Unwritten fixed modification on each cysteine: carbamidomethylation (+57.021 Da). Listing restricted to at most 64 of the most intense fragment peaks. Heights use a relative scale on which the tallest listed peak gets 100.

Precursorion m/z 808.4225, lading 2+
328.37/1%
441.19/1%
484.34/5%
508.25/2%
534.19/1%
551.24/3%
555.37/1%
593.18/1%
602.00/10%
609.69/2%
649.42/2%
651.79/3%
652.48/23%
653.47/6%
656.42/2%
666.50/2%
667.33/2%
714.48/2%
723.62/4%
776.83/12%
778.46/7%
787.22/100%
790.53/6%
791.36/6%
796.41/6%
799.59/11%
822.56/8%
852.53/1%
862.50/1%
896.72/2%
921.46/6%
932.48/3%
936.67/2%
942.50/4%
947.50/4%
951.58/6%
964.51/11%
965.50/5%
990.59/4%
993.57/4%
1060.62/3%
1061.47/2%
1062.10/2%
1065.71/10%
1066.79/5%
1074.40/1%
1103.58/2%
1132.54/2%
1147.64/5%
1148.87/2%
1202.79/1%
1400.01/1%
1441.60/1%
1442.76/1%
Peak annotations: y8 (1060.62); y12^2+ (723.62); b7-18 (666.50); b8-17 (796.41); b9-18 (942.50); p-18^2+ (799.59); y8 isotope (1061.47)
Proposed peptides:
  LGIGQSQEM(ox)NTLFR(+6)	80%
Precursor neutral mass: 1614.830 Da

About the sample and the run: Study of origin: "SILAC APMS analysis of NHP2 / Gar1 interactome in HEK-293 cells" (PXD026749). Taxonomy: Homo sapiens. Sample conditions: strain: HEK293 Flp-In T-REx; material: GFP-Trap immunoprecipitate from whole-cell extract; treatment: doxycycline induction of GFP-tagged bait; time: 3 h induction; extract: SDS-PAGE gel slices, in-gel trypsin digest; mixed silac conditions: parental control cells (light), GFP-NHP2 (medium), GFP-GAR1 (heavy). Digested with trypsin. The mass spectrometer was LTQ Orbitrap Elite. MS2 resolution: low (0.5 m/z tolerance).